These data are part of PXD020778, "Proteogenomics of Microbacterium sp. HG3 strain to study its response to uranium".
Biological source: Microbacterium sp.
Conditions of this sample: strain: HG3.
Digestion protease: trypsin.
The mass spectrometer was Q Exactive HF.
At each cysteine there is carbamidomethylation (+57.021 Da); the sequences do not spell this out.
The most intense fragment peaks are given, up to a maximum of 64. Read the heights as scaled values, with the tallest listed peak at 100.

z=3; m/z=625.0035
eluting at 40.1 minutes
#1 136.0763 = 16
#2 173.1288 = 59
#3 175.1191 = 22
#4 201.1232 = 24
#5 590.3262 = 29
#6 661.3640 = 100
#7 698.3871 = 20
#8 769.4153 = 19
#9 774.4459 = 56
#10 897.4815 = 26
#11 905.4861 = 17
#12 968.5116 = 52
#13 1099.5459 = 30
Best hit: VLRAEEAQAMIASEAKR 99%
Modified residues: none; Monoisotopic mass: 1871.9887 Da; Error: -0.0 ppm; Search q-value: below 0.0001; Residues the ladder does not order: V1-E6, S13-K16
Explained peaks:
ion	m/z
y1	175.1191
y5	590.3262
y6	661.3640
b6	698.3871
b7	769.4153
y7	774.4459
b8	897.4815
y8	905.4861
b9	968.5116
b10	1099.5459